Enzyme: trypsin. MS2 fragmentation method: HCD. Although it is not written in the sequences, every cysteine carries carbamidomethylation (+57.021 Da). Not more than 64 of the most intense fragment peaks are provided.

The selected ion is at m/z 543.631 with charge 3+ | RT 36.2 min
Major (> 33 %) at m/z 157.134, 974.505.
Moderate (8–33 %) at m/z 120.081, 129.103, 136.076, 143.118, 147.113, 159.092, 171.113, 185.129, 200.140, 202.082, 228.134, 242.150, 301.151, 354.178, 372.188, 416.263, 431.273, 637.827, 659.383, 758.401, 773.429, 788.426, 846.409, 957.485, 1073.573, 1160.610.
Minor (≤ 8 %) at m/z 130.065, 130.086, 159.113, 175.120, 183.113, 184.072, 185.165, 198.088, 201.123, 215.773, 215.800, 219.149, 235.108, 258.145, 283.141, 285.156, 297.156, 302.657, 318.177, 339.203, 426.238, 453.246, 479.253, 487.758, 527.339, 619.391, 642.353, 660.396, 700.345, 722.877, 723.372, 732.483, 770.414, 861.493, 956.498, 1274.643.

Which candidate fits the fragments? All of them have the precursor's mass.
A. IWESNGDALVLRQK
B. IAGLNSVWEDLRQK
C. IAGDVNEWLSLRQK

Selected: B, IAGLNSVWEDLRQK. b and y ions matched: 3 for A, 14 for B and 6 for C.

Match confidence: firm, 99%
Ion assignments: 147.113 is y1 | 431.273 is y3 | 659.383 is y5 | 788.426 is y6 | 974.505 is y7 | 487.758 is y7^2 | 1073.573 is y8 | 1160.610 is y9 | 1274.643 is y10 | 637.827 is y10^2 | 722.877 is y12^2 | 758.401 is y13^2 | 185.129 is b2 | 242.150 is b3 | 129.103 is y1-18 | 130.086 is y1-17 | 258.145 is y2-17 | 642.353 is y5-17 | 770.414 is y6-18 | 956.498 is y7-18 | 957.485 is y7-17 | 157.134 is a2 | 143.118 is int GL-28 | 171.113 is int GL | 184.072 is int NS-18 | 200.140 is int LN-28 | 202.082 is int NS | 228.134 is int LN | 283.141 is int NSV-18 | 285.156 is int GLN | 301.151 is int NSV | 372.188 is int GLNS | 159.092 is W immonium | 723.372 is y12^2 M+1